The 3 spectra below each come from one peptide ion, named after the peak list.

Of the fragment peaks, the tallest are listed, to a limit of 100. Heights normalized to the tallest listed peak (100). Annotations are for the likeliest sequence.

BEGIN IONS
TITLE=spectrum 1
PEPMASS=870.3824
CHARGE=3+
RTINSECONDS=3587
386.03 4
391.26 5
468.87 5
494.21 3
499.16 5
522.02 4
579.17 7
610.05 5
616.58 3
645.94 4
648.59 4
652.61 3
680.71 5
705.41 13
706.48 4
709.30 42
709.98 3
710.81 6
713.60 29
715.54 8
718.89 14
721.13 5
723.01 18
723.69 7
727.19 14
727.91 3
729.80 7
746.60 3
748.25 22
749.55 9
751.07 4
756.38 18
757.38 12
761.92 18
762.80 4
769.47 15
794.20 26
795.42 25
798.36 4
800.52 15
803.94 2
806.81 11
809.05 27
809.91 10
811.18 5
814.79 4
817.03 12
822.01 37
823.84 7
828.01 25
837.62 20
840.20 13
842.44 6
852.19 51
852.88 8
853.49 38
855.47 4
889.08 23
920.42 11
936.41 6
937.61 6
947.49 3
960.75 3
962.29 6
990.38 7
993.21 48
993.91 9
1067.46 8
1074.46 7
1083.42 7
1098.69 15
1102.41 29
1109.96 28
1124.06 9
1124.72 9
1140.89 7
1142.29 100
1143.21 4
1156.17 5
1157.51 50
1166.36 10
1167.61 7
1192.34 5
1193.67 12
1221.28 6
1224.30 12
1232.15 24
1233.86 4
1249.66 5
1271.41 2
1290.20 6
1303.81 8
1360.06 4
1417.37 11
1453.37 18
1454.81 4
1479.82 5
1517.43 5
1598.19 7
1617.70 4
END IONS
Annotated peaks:
391.26	y3
680.71	y12^2+
705.41	y6
706.48	y6 13C
709.30	y13^2+
761.92	y20^3+
809.05	b13^2+
837.62	b14^2+
840.20	y15^2+
936.41	y8
990.38	y17^2+
993.21	y9
1074.46	b18^2+
1098.69	y19^2+
1109.96	b19^2+
1142.29	y20^2+
1157.51	b20-18^2+
1166.36	b20^2+
1232.15	b21^2+
1249.66	b10
1303.81	y11
Potential peptides:
#1 YYSSEYHYVGGFYGGC[+71.0371]NEALMK, probability 90%

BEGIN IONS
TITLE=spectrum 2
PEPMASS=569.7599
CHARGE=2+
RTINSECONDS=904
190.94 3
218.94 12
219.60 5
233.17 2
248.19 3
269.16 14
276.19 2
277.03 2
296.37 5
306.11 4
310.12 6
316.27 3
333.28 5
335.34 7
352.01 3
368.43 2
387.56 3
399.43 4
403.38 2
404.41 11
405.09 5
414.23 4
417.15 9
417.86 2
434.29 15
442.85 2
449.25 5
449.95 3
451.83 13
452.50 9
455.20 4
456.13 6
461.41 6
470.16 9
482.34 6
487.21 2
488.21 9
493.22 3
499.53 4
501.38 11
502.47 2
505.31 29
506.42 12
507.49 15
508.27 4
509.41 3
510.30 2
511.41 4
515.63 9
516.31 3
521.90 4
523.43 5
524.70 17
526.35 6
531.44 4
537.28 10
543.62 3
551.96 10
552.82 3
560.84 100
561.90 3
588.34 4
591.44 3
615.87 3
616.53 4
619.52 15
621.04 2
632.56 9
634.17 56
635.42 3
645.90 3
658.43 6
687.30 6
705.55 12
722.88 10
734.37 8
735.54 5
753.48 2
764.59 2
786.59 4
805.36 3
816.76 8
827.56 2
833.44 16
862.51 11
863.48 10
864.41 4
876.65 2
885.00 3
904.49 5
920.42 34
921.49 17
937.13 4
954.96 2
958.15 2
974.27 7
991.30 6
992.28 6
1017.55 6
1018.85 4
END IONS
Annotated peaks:
218.94	b2
306.11	b3
404.41	y4
417.15	b4-17
434.29	b4
488.21	b5-17 or y5-17
505.31	y5 or b5
560.84	p-18^2+
634.17	y6 or b6
687.30	y7-18
705.55	y7
833.44	y8
920.42	y9
Potential peptides:
#1 SMSQAETEGAK, probability 99%

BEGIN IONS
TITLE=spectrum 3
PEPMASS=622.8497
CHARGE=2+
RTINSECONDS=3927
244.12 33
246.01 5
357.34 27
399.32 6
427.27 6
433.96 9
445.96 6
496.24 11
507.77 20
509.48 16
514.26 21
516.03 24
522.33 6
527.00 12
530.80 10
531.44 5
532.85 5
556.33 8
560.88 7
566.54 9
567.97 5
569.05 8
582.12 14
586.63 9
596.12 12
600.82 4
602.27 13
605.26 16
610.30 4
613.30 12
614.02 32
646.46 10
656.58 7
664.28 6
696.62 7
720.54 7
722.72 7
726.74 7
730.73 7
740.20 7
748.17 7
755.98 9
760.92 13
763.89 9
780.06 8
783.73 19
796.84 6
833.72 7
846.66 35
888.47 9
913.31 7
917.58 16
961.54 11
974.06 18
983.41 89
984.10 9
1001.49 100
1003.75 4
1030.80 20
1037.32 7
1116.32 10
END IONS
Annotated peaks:
244.12	y2
357.34	y3
399.32	b4
496.24	b5-18
514.26	b5
516.03	y9^2+
566.54	y10^2+
614.02	p-18^2+
846.66	y7
888.47	b8
917.58	y8
1001.49	b9
1030.80	y9
Potential peptides:
#1 LTLADC[+71.0371]SLLPK, probability 90%

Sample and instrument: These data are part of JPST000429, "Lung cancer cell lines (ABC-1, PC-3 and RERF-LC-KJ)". Sample organism: Homo sapiens. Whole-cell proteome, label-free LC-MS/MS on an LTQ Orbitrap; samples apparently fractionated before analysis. Proteolytic enzyme: trypsin. Which instrument and fragmentation? LTQ Orbitrap and CID. Fragment masses are of low resolution, good to about 0.5 m/z.